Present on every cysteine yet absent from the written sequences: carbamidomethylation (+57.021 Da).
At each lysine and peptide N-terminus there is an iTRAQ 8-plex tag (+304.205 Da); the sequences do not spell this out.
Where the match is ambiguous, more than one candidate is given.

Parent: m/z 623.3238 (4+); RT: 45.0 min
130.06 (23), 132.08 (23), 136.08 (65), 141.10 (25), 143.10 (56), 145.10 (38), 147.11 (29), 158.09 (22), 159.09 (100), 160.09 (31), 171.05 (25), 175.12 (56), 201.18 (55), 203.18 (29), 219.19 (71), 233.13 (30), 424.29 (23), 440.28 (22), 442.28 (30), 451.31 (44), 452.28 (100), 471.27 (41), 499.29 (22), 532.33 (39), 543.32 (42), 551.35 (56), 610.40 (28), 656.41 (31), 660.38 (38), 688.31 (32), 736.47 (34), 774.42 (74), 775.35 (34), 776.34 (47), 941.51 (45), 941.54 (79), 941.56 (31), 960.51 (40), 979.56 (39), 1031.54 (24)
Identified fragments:
y1	175.12
y4	532.33
y5	660.38
y6	774.42
y7	960.51
y8	1031.54
b1	442.28
b2	543.32
b3	656.41
b6	941.54
b6(2+)	471.27
immonium Y	136.08
immonium W	159.09
Peptide: HTLVADPYEEAWNQMLLR
Est. probability: 0.99
PTMs: only the fixed ones | Molecular formula: C105[13C]7H172N29[15N]O32S | Theoretical neutral mass: 2489.2680 Da | Error: -0.8 ppm | Share of listed intensity explained: 39% | Bonds covered: 10 of 17 | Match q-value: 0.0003 | Source protein: Sodium/hydrogen exchanger 1 (Slc9a1, Q61165) | Position in protein: 656-673 | Organism: Mus musculus | Order not shown by the fragments: V4-D6, P7-E10, M15-L17

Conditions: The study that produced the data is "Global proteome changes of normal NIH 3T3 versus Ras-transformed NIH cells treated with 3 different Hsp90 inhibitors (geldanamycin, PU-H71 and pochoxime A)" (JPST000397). The biological source of the sample is Mus musculus. Sample conditions: material: cultured fibroblast cells; time: 24 h treatment; medium: DMEM with 10% fetal bovine serum; mixed in run: normal NIH-3T3 and Ras-transformed NIH-3T3 cells treated with vehicle (DMSO), geldanamycin, PU-H71 or pochoxime A. The digest was prepared with trypsin. Measured on TripleTOF 5600.